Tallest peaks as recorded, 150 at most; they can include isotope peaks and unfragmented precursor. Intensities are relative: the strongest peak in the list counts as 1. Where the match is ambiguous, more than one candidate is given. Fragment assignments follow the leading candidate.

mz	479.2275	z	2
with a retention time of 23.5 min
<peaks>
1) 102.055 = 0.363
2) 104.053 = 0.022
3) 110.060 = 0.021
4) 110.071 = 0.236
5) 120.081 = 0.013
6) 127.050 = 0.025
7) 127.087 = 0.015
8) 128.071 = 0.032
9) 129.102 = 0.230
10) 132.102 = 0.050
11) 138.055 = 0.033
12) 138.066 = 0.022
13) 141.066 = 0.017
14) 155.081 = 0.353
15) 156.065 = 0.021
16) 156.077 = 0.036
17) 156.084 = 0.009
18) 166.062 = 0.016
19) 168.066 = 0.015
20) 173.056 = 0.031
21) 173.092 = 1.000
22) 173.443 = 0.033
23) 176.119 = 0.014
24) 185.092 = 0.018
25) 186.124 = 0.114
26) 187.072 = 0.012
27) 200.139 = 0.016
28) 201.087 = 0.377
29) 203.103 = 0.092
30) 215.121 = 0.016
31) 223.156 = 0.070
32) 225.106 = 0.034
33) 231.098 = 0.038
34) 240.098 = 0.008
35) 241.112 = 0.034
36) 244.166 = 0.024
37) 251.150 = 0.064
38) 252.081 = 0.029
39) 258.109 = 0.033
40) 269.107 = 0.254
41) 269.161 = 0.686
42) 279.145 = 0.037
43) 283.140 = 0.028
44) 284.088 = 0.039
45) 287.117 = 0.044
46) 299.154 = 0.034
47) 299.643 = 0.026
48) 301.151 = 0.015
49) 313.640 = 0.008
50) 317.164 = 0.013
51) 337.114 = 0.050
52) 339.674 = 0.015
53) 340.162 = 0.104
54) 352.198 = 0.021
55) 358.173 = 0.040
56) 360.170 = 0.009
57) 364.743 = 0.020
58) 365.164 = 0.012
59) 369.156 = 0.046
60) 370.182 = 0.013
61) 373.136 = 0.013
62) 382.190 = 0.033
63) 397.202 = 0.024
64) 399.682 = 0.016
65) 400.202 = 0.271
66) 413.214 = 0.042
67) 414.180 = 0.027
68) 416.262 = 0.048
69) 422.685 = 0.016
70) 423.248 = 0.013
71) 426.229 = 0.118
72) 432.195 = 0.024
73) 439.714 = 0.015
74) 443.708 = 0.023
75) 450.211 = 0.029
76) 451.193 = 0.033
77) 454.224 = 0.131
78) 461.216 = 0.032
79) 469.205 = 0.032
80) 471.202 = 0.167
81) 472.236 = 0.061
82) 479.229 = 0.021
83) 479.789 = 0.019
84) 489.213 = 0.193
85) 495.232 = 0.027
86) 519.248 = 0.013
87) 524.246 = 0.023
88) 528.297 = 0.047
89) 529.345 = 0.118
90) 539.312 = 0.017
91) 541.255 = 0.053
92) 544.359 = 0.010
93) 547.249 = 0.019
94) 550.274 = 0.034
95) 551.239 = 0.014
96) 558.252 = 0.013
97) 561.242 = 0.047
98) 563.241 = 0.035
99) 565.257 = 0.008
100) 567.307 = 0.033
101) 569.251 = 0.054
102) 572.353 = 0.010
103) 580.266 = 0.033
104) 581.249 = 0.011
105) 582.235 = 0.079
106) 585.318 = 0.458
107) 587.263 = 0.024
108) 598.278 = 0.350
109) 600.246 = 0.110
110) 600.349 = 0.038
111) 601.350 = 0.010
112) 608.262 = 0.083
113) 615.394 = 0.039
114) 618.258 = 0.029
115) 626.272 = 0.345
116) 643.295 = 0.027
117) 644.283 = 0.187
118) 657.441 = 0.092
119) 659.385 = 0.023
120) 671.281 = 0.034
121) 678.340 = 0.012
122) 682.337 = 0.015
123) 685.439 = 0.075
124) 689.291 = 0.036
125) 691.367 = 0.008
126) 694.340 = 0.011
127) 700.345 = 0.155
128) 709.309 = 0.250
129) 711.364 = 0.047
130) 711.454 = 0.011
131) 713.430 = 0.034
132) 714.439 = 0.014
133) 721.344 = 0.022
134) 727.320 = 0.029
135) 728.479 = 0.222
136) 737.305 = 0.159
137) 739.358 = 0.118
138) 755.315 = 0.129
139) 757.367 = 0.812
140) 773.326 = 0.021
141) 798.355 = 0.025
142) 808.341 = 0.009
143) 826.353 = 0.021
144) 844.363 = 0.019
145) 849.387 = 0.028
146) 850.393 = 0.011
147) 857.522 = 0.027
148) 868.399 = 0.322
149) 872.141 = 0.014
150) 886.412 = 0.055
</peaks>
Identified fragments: y1 +I = 132.102; y2 +H = 269.161; y3 +M = 400.202; y4 +K = 528.297; y5 +G = 585.318; y6 +D = 700.345; y7 +G = 757.367; y8 +E = 886.412; y8++ = 443.708; b2 +AE = 201.087; b3 +G = 258.109; b4 +D = 373.136; b6 +GK = 558.252; b7 +M = 689.291; b8 +H = 826.353; y2-H2O = 251.150; y3-H2O = 382.190; y6-H2O = 682.337; y7-H2O = 739.358; y7-H2O++ = 370.182; y8-H2O = 868.399; b3-H2O = 240.098; b7-H2O = 671.281; b8-H2O = 808.341; a2 = 173.092; a8 = 798.355; p++ = 479.229; internal GD = 173.056; internal GK = 186.124; internal EG = 187.072; internal MH-CO = 241.112; internal MH = 269.107; internal DGK = 301.151; internal GKM = 317.164; internal GDGK = 358.173; internal KMH = 397.202; internal DGKM = 432.195; internal GKMH = 454.224; Imm-E = 102.055; Imm-M = 104.053; Imm-H = 110.071
Rank 1: AEGDGKMHI
Probability correct: 0.99
Modifications: none; Calculated mass: 956.4386 Da; Precursor mass error: +2.0 ppm; Intensity explained: 51%; Bond coverage: 8 of 8; Taxon: Homo sapiens

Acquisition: Material from Homo sapiens was analysed. Which protease was used? None; the peptides were measured undigested. What were the spectra measured on? Orbitrap Fusion.